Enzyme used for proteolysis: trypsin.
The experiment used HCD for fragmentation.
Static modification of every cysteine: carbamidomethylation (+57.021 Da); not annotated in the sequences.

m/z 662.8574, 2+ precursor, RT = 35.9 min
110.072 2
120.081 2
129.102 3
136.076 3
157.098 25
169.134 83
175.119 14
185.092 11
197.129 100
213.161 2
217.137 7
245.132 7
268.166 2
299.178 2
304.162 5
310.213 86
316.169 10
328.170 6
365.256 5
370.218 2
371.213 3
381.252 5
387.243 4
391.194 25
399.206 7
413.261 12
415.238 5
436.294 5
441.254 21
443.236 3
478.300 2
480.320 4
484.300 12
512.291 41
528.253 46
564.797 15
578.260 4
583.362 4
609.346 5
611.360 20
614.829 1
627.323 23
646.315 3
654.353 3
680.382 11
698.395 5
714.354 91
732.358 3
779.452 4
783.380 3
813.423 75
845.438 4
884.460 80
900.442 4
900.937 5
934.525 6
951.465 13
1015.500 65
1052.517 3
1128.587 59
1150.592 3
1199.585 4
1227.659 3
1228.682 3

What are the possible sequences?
{"PVLMAVSVHSER": 0.99}

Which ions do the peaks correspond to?
b2 (197.13), y6 (714.35), b3 (310.21), a2 (169.13), y8 (884.46), y7 (813.42), y9 (1015.50), y10 (1128.59), y4 (528.25), b5 (512.29), y3 (391.19), y5 (627.32), b4 (441.25), b6 (611.36), y10++ (564.80), y1 (175.12), a4 (413.26), b7-H2O (680.38), int. LMA (316.17), int. LM (245.13), int. LM-CO (217.14), b9 (934.53), y2 (304.16), int. VLMA (415.24), b7 (698.40), b8-H2O (779.45), a6 (583.36), y11 (1227.66), b11 (1150.59), imm H (110.07), int. VL (213.16)

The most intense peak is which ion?
The peak at m/z 197.129 is the ion b2, which here means the first 2 residues (PV), charge 1+.

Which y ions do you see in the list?
y1, y2, y3, y4, y5, y6, y7, y8, y9, y10 and y11.